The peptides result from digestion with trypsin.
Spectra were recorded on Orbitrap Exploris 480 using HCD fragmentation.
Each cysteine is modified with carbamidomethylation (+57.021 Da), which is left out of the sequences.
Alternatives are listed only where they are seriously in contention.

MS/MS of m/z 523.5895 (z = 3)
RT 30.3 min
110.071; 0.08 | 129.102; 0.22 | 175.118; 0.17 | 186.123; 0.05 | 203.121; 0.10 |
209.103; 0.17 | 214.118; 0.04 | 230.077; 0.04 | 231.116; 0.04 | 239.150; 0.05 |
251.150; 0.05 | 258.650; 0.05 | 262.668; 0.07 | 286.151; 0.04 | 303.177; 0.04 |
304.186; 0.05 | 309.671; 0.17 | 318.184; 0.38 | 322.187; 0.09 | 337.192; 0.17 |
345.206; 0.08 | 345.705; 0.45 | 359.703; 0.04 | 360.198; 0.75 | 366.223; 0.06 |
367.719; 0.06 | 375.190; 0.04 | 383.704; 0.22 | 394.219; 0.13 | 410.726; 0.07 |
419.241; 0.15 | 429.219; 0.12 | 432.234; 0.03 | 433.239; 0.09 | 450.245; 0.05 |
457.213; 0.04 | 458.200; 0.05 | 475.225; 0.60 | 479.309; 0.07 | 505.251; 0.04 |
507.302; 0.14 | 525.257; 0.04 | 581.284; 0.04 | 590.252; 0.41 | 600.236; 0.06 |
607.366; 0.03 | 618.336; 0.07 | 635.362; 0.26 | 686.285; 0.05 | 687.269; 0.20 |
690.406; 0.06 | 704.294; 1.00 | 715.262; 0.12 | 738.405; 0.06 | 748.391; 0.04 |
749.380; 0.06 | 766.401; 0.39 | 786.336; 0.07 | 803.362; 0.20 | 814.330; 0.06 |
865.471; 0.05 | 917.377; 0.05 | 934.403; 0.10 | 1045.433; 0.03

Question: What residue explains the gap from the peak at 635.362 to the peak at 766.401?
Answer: The match is methionine (M): gap 131.039, residue mass 131.040.

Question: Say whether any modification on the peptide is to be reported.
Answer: Yes. Mods: deamidation on N11.

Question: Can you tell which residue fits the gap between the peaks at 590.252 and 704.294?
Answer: The gap is 114.042, which matches asparagine (N), residue mass 114.043.

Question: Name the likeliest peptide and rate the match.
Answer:
1. GKAHIQMVNDN(deam)GQR 0.99

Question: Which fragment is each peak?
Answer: y1 at 175.12; y2 at 303.18; y3 at 360.20; y4 at 475.23; y5 at 590.25; y6 at 704.29; y7 at 803.36; y8 at 934.40; b2 at 186.12; b4 at 394.22; b5 at 507.30; b6 at 635.36; b6^2+ at 318.18; b7 at 766.40; b7^2+ at 383.70; b8 at 865.47; b8^2+ at 433.24; y2-NH3 at 286.15; y4-H2O at 457.21; y4-NH3 at 458.20; y6-H2O at 686.29; y6-NH3 at 687.27; y7-NH3 at 786.34; y8-NH3 at 917.38; y9-NH3 at 1045.43; b3-H2O at 239.15; b6-NH3 at 618.34; b6-NH3^2+ at 309.67; b7-H2O at 748.39; b7-NH3 at 749.38; b7-NH3^2+ at 375.19; a4 at 366.22; a5 at 479.31; a6 at 607.37; a7 at 738.41; int. MV-CO at 203.12; int. AH at 209.10; int. VN at 214.12; int. ND at 230.08; int. MV at 231.12; int. HI at 251.15; int. AHI at 322.19; int. AHIQ at 450.25; immonium H at 110.07

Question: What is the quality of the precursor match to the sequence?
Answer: Calculated m/z: 523.5915; error: -3.7 ppm.